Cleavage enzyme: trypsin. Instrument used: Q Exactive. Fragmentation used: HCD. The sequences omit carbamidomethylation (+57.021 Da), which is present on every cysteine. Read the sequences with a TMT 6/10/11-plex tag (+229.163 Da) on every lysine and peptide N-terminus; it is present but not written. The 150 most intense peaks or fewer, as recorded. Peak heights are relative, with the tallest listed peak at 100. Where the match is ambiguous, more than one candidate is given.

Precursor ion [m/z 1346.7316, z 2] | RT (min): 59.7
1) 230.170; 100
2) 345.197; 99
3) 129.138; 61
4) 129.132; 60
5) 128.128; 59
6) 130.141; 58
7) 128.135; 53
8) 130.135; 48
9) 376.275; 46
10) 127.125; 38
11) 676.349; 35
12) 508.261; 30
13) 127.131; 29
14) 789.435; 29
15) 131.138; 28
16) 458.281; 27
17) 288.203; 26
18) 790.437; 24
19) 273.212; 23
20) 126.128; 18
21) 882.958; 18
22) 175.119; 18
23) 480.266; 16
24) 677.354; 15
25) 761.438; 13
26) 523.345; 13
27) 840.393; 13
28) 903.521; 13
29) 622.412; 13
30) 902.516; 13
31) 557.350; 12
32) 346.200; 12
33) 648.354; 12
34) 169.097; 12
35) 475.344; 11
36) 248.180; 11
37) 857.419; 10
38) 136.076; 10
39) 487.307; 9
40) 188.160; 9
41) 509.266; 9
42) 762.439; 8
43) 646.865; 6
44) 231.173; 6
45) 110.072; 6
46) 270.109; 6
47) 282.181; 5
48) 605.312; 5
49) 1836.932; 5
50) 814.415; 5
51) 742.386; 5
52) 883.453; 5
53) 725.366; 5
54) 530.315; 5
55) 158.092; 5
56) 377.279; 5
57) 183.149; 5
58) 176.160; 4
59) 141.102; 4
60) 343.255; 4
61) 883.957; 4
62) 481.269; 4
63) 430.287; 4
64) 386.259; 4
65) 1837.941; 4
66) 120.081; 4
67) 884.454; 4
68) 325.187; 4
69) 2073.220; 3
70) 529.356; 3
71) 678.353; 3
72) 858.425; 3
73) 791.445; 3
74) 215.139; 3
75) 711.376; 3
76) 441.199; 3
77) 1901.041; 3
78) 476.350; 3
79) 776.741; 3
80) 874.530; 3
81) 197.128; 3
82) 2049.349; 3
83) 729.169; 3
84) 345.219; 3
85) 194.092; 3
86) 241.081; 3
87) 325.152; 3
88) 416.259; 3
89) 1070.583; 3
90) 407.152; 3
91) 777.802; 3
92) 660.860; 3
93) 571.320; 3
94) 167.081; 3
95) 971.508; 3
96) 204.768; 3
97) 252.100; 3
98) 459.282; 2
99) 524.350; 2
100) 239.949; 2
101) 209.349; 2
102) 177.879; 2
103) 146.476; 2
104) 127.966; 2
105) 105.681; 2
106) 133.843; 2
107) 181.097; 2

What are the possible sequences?
#1 DYPALLPLNESELEEQFVK (0.99)

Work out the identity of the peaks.
120.081 -> immonium F, 126.128 -> tag reporter, 127.125 -> tag reporter, 127.131 -> tag reporter, 128.128 -> tag reporter, 128.135 -> tag reporter, 129.132 -> tag reporter, 129.138 -> tag reporter, 130.135 -> tag reporter, 130.141 -> tag reporter, 131.138 -> tag reporter, 136.076 -> immonium Y, 230.170 -> tag ion, 231.173 -> tag ion isotope, 282.181 -> int PAL, 325.187 -> int PLN, 345.197 -> b1+, 346.200 -> b1+ isotope, 376.275 -> y1+, 377.279 -> y1+ isotope, 475.344 -> y2+, 476.350 -> y2+ isotope, 480.266 -> a2+, 481.269 -> a2+ isotope, 508.261 -> b2+, 509.266 -> b2+ isotope, 605.312 -> b3+, 622.412 -> y3+, 648.354 -> a4+, 676.349 -> b4+, 677.354 -> b4+ isotope, 678.353 -> b4+ 2nd isotope, 725.366 -> y10-NH3++, 761.438 -> a5+, 762.439 -> a5+ isotope, 789.435 -> b5+, 790.437 -> b5+ isotope, 791.445 -> b5+ 2nd isotope, 902.516 -> b6+, 903.521 -> b6+ isotope

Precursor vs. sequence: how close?
We calculate m/z 1346.7279, so the error is +2.7 ppm.

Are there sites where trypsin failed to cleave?
There are none.